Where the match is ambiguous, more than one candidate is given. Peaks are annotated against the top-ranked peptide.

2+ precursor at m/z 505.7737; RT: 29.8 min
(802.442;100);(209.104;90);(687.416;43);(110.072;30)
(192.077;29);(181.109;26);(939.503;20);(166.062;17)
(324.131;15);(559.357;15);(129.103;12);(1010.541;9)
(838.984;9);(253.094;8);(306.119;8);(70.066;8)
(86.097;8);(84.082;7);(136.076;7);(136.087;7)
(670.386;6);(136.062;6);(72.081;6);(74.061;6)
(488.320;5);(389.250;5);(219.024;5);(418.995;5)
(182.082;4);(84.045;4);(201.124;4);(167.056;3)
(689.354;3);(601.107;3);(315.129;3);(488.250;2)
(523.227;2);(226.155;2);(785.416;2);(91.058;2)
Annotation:
| m/z | ion |
|---|---|
| 72.081 | immonium V |
| 74.061 | immonium T |
| 84.045 | immonium Q-NH3 |
| 86.097 | immonium L/I |
| 110.072 | immonium H |
| 181.109 | a2 |
| 209.104 | b2 |
| 253.094 | int. HD |
| 306.119 | b3-H2O |
| 315.129 | int. DQA |
| 324.131 | b3 |
| 389.250 | y3 |
| 488.320 | y4 |
| 523.227 | b5 |
| 559.357 | y5 |
| 670.386 | y6-NH3 |
| 687.416 | y6 |
| 785.416 | y7-NH3 |
| 802.442 | y7 |
| 939.503 | y8 |
| 1010.541 | precursor |
Best match: AHDQAVRTL
Conf.: 99%
Not ruled out: n/a
Mods: none
Error: +2.3 ppm
Backbone bonds with an ion: 6 of 8
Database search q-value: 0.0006
Taxon: Homo sapiens
Neutral mass: 1009.533 Da

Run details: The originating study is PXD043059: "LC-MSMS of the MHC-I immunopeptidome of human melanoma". Sampled organism(s): Homo sapiens. The sample: extract: MHC class I immunoprecipitated peptides. The peptides under study were measured in the absence of a protease digestion step. Measured on orbitrap.